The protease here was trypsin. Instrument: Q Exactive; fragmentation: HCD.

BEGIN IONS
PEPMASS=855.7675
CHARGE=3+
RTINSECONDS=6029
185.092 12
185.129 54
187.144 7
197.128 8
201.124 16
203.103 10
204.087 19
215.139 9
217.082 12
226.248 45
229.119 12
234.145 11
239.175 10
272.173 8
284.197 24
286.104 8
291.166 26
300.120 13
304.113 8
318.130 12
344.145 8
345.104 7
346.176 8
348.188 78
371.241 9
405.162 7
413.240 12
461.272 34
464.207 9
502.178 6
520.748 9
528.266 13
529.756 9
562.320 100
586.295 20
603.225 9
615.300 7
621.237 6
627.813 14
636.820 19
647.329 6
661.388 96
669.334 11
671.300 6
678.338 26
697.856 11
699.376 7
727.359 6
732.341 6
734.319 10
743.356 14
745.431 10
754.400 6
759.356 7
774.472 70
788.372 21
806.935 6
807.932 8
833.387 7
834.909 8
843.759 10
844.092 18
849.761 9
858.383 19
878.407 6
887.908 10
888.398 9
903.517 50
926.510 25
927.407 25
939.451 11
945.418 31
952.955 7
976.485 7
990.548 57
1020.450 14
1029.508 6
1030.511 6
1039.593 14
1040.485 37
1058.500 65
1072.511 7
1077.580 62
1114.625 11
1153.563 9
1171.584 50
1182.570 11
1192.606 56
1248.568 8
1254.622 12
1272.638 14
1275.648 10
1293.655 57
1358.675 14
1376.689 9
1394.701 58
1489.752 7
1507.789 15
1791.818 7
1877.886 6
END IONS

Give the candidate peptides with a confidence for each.
LAVEDSQDSLLTTDSSEIVTLGGSK - very high

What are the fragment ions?
m/z 562.320: y6
m/z 661.388: y7
m/z 348.188: y4
m/z 774.472: y8
m/z 1058.500: b10
m/z 1077.580: y11
m/z 1394.701: y14
m/z 1293.655: y13
m/z 990.548: y10
m/z 1192.606: y12
m/z 185.129: b2
m/z 903.517: y9
m/z 1171.584: b11
m/z 1040.485: b10-H2O
m/z 461.272: y5
m/z 945.418: b9
m/z 291.166: y3
m/z 927.407: b9-H2O
m/z 284.197: b3
m/z 858.383: b8
m/z 201.124: internal-SL
m/z 1507.789: y15
m/z 743.356: b7
m/z 1272.638: b12
m/z 528.266: b5
m/z 300.120: internal-TTD-H2O
m/z 217.082: internal-TD
m/z 229.119: internal-VE
m/z 185.092: internal-TT-H2O
m/z 318.130: internal-TTD
m/z 1254.622: b12-H2O
m/z 413.240: b4
m/z 1182.570: y23-NH3 2+
m/z 234.145: y2
m/z 697.856: y14 2+
m/z 1275.648: y13-H2O
m/z 203.103: internal-TT
m/z 215.139: internal-LT
m/z 1376.689: y14-H2O
m/z 849.761: p-H2O 3+
m/z 197.128: internal-LT-H2O
m/z 304.113: internal-TDS
m/z 286.104: internal-TDS-H2O
m/z 344.145: internal-VED
m/z 187.144: internal-LT-CO
m/z 405.162: internal-TTDS
m/z 615.300: b6
m/z 1791.818: b17
m/z 1030.511: a10
m/z 647.329: y13 2+
m/z 754.400: y15 2+